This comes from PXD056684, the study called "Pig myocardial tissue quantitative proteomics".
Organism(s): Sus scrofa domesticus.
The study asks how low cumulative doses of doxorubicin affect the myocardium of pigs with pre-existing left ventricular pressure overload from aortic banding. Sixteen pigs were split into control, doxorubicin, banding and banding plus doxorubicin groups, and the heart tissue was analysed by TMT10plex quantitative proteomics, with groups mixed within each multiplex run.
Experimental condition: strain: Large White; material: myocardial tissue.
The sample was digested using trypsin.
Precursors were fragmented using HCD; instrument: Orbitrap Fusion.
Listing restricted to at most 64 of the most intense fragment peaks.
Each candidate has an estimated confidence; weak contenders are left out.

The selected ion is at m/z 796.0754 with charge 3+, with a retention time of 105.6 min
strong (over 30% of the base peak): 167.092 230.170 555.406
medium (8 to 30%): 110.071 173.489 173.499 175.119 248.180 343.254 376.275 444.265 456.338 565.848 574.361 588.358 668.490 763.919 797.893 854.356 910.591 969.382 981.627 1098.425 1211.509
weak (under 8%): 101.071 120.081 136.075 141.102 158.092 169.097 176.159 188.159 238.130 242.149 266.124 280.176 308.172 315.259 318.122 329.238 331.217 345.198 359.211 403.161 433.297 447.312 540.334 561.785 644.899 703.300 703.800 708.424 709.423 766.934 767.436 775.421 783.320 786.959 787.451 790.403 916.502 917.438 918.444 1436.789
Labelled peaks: 230.17 whole tag; 555.41 b(3)+; 854.36 y(7)+; 981.63 b(7)+; 668.49 b(4)+; 1098.43 y(9)+; 456.34 b(2)+; 910.59 b(6)+; 343.25 b(1)+; 175.12 y(1)+; 1211.51 y(10)+; 588.36 b(8)++; 969.38 y(8)+; 110.07 imm(H); 315.26 a(1)+; 703.80 y(11)++ 13C; 136.08 imm(Y); 709.42 b(10)++; 703.30 y(11)++; 767.44 b(11)++ 13C; 158.09 y(1)-NH3+; 308.17 H(cam)L internal; 783.32 y(6)+; 766.93 b(11)++; 644.90 b(9)++; 280.18 H(cam)L-CO internal; 318.12 y(2)-NH3+; 266.12 AH(cam) internal; 238.13 AH(cam)-CO internal; 242.15 IQ internal; 790.40 precursor-NH3+++; 101.07 imm(Q)
Ranked matches:
#1 (tmt)-ILVIQNAH(cam)LEDAGNYNC(cam)R, good
PTMs: a TMT 6/10/11-plex tag on the N-terminus, carbamidomethylation on H8 and carbamidomethylation on C17
Formula: C99[13C]4H165N30[15N]O32S
Calculated mass: 2385.2062 Da
Matched intensity: 56%
Observed mass: 2385.204 Da
Order not fixed by the main ion series: Q5-N6, G13-C17